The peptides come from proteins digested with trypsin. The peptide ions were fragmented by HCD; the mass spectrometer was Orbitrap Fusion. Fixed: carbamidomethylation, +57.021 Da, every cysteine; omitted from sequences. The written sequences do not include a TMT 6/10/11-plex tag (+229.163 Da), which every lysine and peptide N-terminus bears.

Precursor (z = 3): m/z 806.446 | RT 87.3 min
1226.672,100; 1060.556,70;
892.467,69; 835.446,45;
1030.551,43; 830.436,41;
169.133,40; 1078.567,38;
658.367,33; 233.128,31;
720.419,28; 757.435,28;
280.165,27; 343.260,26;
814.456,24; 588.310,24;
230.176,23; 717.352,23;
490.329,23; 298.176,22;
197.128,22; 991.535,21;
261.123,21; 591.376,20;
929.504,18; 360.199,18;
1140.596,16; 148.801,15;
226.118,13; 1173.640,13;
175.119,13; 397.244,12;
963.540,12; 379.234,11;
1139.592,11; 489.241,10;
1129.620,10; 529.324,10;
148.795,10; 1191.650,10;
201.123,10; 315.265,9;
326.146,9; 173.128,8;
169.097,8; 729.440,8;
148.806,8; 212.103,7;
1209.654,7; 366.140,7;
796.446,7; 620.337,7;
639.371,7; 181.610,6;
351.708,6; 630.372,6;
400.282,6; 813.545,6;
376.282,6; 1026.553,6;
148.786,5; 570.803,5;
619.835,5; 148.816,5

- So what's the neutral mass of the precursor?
  2416.316 Da, i.e. (m/z − 1.00728) × 3.

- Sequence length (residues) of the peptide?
  Its length is 20 residues.

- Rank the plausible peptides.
  IFTEDGVSIPVTVIEVEANR
Chance of being right: 99%
Next best: none

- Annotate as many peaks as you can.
  175.12 → y1
360.20 → y3
489.24 → y4
588.31 → y5
717.35 → y6
830.44 → y7
929.50 → y8
1030.55 → y9
1129.62 → y10
1226.67 → y11
720.42 → b4
835.45 → b5
892.47 → b6
991.54 → b7
1078.57 → b8
1191.65 → b9
1209.65 → y11-NH3
1060.56 → b8-H2O
1173.64 → b9-H2O
963.54 → a7
169.13 → internal-PV-CO
173.13 → internal-SI-CO
197.13 → internal-PV
201.12 → internal-SI
280.17 → internal-SIP-H2O
298.18 → internal-SIP
397.24 → internal-VSIP
639.37 → internal-PVTVIE

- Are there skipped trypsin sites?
  There are none.

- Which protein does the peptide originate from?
  Large ribosomal subunit protein uL3 (rplC, P60440), residues 14 to 33.